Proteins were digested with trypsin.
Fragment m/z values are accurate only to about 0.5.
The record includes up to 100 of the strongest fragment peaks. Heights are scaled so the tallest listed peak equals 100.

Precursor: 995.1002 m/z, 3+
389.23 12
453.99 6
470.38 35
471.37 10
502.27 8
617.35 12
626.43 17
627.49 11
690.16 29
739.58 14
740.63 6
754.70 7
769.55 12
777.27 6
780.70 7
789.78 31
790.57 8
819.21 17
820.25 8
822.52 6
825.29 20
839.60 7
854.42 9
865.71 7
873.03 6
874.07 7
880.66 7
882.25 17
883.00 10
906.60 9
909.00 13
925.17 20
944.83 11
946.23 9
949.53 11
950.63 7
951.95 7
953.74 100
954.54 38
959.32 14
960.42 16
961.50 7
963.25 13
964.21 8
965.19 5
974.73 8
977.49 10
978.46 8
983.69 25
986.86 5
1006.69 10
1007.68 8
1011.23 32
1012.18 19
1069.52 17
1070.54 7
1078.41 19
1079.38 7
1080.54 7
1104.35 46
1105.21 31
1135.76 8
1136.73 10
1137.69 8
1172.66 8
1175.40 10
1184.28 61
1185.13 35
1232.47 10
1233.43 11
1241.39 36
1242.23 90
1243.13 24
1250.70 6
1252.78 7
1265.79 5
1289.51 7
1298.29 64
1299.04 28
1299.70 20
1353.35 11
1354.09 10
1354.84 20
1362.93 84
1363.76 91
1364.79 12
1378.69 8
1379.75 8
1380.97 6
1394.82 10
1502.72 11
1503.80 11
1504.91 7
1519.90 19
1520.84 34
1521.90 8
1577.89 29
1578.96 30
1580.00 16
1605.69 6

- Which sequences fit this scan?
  {"C[Carbamidomethyl]VELDC[Carbamidomethyl]WDGPDEEPVIYHGYTLTSK": "90%"}

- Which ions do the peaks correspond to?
  769.55 y7, 906.60 y8, 1069.52 y9, 1378.69 y12, 690.16 y12(2+), 754.70 y13(2+), 819.21 y14(2+), 925.17 y16(2+), 953.74 y17(2+), 1011.23 y18(2+), 1104.35 y19(2+), 1184.28 y20(2+), 789.78 y20(3+), 1241.39 y21(2+), 1298.29 y22(2+), 1362.93 y23(2+), 909.00 y23(3+), 389.23 b3, 502.27 b4, 617.35 b5, 777.27 b6, 963.25 b7, 1078.41 b8, 1232.47 b10, 1605.69 b13, 1136.73 b19(2+), 964.21 b7 iso1, 1070.54 y9 iso1, 1079.38 b8 iso1, 1379.75 y12 iso1

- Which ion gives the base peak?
  m/z 953.74, ion y17(2+), the last 17 residues (GPDEEPVIYHGYTLTSK), charge 2+.

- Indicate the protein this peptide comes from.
  Phosphoinositide phospholipase C (A0A8W8NCW9), residues 358 to 382; number of other genes with the same peptide: 6.

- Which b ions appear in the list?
  b3, b4, b5, b6, b7, b8, b10, b13 and b19.